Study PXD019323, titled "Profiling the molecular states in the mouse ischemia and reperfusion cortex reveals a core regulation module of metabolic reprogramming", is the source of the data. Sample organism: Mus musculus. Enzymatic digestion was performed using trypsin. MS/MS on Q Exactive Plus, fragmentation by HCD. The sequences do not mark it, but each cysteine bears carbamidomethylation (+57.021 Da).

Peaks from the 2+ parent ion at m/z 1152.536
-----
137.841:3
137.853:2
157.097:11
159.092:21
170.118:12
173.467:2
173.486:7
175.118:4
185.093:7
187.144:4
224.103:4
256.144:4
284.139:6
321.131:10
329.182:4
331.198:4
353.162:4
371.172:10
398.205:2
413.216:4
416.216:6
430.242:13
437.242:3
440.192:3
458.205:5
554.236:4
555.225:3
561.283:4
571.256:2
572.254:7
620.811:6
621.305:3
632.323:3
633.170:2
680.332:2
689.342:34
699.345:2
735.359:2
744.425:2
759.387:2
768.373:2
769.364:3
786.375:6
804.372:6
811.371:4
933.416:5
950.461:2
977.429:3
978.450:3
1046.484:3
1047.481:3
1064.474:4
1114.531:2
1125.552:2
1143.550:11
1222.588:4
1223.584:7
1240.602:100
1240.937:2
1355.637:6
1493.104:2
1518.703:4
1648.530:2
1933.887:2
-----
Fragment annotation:
* 157.097 = a2
* 159.092 = imm W
* 175.118 = y1
* 185.093 = b2
* 256.144 = internal PW-CO
* 284.139 = internal PW
* 329.182 = internal NK[+86.0368]
* 353.162 = b3-H2O
* 371.172 = b3
* 398.205 = internal SNK[+86.0368]-H2O
* 413.216 = y4-NH3
* 416.216 = internal SNK[+86.0368]
* 430.242 = y4
* 437.242 = internal PPLE
* 440.192 = b4-H2O
* 458.205 = b4
* 554.236 = b5-H2O
* 555.225 = b5-NH3
* 561.283 = y5
* 572.254 = b5
* 620.811 = y12^2
* 632.323 = y6
* 689.342 = y7
* 699.345 = internal PWSNK[+86.0368]
* 768.373 = b6-H2O
* 769.364 = b6-NH3
* 786.375 = b6
* 804.372 = y8
* 933.416 = y9
* 977.429 = b17-H2O^2
* 1046.484 = y10
* 1047.481 = y10 13C
* 1064.474 = b8
* 1125.552 = y11-H2O
* 1143.550 = y11
* 1222.588 = y12-H2O
* 1223.584 = y12-NH3
* 1240.602 = y12
* 1355.637 = y13
* 1518.703 = y14
* 1933.887 = y17
Peptide: SPWSNK[+86.0368]YDPPLEDGAMPSAR
Assignment confidence: 90%
Lower-ranked matches: none found
Formula: C101H150N26O34S; Calculated mass: 2303.0528 Da; Matched intensity: 81%; Bonds covered: 16 of 19; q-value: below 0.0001; Source protein: F-actin-capping protein subunit beta (Capzb, P47757); Residues: 73-92; Taxon: Mus musculus; Measured neutral mass: 2303.057 Da